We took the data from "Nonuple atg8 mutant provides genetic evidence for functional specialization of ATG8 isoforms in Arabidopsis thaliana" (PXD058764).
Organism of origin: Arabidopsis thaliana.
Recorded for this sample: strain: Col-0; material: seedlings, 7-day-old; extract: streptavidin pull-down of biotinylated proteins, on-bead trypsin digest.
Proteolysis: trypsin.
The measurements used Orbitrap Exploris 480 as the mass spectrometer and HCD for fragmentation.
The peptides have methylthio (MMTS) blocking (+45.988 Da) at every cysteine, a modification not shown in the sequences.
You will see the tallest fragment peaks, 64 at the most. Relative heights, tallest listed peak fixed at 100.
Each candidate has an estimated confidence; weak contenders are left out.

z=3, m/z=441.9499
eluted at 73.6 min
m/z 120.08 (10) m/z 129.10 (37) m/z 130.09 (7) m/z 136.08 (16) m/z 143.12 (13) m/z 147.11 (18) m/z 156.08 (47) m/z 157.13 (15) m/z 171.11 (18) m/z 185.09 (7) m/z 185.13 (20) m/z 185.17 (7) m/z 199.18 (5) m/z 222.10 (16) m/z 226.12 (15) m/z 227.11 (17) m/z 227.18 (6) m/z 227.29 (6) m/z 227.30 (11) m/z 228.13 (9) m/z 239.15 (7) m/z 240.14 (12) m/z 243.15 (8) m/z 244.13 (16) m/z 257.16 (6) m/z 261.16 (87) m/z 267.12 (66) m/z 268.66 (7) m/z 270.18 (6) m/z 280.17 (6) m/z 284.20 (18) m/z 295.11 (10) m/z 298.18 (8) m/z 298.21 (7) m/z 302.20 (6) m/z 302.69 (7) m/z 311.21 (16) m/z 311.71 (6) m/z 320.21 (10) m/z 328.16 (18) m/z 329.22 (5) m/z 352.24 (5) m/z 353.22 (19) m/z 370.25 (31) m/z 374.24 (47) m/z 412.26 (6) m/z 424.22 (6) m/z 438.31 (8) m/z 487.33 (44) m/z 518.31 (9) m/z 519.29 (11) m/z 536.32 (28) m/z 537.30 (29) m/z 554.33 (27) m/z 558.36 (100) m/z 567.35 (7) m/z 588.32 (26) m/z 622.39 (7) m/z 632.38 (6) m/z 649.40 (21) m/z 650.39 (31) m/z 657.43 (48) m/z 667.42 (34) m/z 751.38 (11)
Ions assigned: y1 +K = 147.11, y2 +N = 261.16, y3 +I = 374.24, y4 +L = 487.33, y5 +A = 558.36, y6 +V = 657.43, y6^2 = 329.22, b2 +QK = 257.16, b3 +I = 370.25, b5 +PS = 554.33, b6 +I = 667.42, y1-18 = 129.10, y1-17 = 130.09, y2-18 = 243.15, y2-17 = 244.13, b2-18 = 239.15, b2-17 = 240.14, b2-18^2 = 120.08, b3-18 = 352.24, b3-17 = 353.22, b5-18 = 536.32, b5-17 = 537.30, b5-18^2 = 268.66, b6-18 = 649.40, b6-17 = 650.39, internal VA-28 = 143.12, internal AL-28 = 157.13, internal VA = 171.11, internal PS = 185.09, internal AL = 185.13, internal LI-28 = 199.18, internal LI = 227.18, internal IN = 228.13, internal IPS-18 = 280.17, internal IVA = 284.20, internal IPS = 298.18, internal ALI = 298.21, internal ALIN = 412.26
Leading candidate: QKIPSIVALINK (confidence 0.99)
Mods: none | Calculated mass: 1322.8286 Da | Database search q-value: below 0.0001 | Source protein: Phragmoplastin DRP1C (DRP1C, Q8LF21) | Species: Arabidopsis thaliana | Precursor neutral mass: 1322.828 Da | Order not fixed by the main ion series: Q1-K2, P4-S5